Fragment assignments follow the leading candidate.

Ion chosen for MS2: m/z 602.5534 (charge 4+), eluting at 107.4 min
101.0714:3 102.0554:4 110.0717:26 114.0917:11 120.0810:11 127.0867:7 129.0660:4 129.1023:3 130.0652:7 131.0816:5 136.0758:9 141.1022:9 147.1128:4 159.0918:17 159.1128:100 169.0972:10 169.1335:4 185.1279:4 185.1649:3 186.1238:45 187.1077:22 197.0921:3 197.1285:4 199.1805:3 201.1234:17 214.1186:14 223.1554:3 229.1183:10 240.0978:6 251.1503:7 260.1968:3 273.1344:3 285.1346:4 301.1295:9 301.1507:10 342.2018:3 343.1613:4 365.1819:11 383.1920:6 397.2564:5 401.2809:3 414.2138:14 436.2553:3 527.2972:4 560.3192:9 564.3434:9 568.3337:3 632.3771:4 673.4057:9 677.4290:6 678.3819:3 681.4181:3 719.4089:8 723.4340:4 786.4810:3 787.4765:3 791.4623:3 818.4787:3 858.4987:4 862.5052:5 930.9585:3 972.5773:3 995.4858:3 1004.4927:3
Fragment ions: y1 +K (147.1128), y2 +L (260.1968), y3 +H (397.2564), y4 +Y (560.3192), y5 +I (673.4057), y6 +L (786.4810), b2 +SV (187.1077), b3 +N (301.1507), y1-H2O (129.1023), y14-NH3^2+ (930.9585), y15-NH3^2+ (995.4858), b2-H2O (169.0972), b4-NH3 (383.1920), a2 (159.1128), int. VN-CO (186.1238), int. VE-CO (201.1234), int. VN (214.1186), int. HL-CO (223.1554), int. VE (229.1183), int. HL (251.1503), int. HY-CO (273.1344), int. FH (285.1346), int. HY (301.1295), int. NVE (343.1613), int. NWL (414.2138), int. NWLI (527.2972), immonium Q (101.0714), immonium E (102.0554), immonium H (110.0717), immonium F (120.0810), immonium Y (136.0758), immonium W (159.0918)
Putative peptide: SVNVEQTDFHYNWLIYHLK with an M+1 precursor (90%)
Calculated monoisotopic mass: 2405.1804 Da | Matched intensity: 72% | Cleavages seen: 8 of 18 | Species: Homo sapiens | Neutral mass: 2406.184 Da (M+1 peak)

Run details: The analysed material came from Homo sapiens. Conditions of this sample: strain: SH-SY5Y; material: cells; genotype: tetracycline-inducible TrkA expression, induced; treatment: NGF, unstimulated control (SILAC mix); method: Q Exactive, triple SILAC labelling; extract: whole proteome, fractionated; silac time points: 0, 24, 48 h; fraction: F3. The proteins had been digested by trypsin. Fragmentation: HCD.